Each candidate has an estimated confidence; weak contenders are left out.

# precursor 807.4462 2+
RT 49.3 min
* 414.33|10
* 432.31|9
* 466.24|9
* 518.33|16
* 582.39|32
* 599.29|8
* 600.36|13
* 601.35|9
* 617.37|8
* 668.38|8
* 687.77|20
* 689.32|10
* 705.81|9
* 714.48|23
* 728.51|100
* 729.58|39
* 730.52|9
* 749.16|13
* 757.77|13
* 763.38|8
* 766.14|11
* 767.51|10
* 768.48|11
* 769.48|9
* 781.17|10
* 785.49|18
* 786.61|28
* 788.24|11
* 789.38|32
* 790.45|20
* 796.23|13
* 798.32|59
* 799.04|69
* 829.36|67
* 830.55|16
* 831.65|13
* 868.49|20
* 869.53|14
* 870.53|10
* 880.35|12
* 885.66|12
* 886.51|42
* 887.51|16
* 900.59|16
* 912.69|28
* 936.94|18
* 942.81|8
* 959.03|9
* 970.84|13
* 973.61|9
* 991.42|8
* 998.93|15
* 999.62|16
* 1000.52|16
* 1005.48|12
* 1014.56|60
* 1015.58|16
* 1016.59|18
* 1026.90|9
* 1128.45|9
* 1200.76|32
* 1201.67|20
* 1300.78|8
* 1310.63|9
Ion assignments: b4 414.33; y4 518.33; b6-H2O 582.39; b6 600.36; b7 714.48; y6 728.51; y6 M+1 729.58; b8-H2O 767.51; b8-NH3 768.48; b8 785.49; parent-H2O^2 798.32; y7 829.36; y7 M+1 830.55; b9-H2O 868.49; b9 886.51; b9 M+1 887.51; y8 900.59; y9 1014.56; y9 M+1 1015.58; y11 1200.76; y11 M+1 1201.67
Match: SVQVSVNATPLTIER
ID confidence: 99%
Modifications: none
Formula: C69H120N20O24
Precursor error: -0.4 ppm
Neutral mass: 1612.878 Da
Order not fixed by the main ion series: S1-V4, S5-V6, P10-L11, T12-R15

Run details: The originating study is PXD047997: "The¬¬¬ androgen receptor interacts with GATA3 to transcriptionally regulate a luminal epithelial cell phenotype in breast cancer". Taxonomy: Homo sapiens. Sample details: material: breast cancer cell line chromatin; extract: chromatin immunoprecipitation (RIME). Peptides were produced with trypsin as the protease. The instrument was LTQ Orbitrap Velos, and the fragmentation method was CID. Fragments were measured at unit resolution, so match them within 0.5 m/z.